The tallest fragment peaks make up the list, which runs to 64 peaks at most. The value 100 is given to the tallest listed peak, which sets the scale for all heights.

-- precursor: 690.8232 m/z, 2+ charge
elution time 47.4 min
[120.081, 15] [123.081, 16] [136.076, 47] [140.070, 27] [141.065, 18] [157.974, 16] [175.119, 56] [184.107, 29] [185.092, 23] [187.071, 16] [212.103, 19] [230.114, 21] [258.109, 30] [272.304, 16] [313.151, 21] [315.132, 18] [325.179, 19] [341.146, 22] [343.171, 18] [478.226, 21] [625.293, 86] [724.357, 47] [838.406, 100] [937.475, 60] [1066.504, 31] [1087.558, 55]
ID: ADQEVNVFSSER, 99%
Modified residues: none
Monoisotopic mass: 1379.6317 Da
Backbone bonds with an ion: 8 of 11
Taxon: Salpingoeca rosetta
Neutral mass: 1379.632 Da
Ions assigned:
m/z 838.406: y7
m/z 625.293: y5
m/z 937.475: y8
m/z 175.119: y1
m/z 724.357: y6
m/z 258.109: QE internal
m/z 478.226: y4
m/z 230.114: QE-CO internal
m/z 315.132: b3
m/z 187.071: b2
m/z 120.081: imm. F

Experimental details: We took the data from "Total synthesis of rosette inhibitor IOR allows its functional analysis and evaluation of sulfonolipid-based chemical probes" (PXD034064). The enzyme used for digestion was trypsin.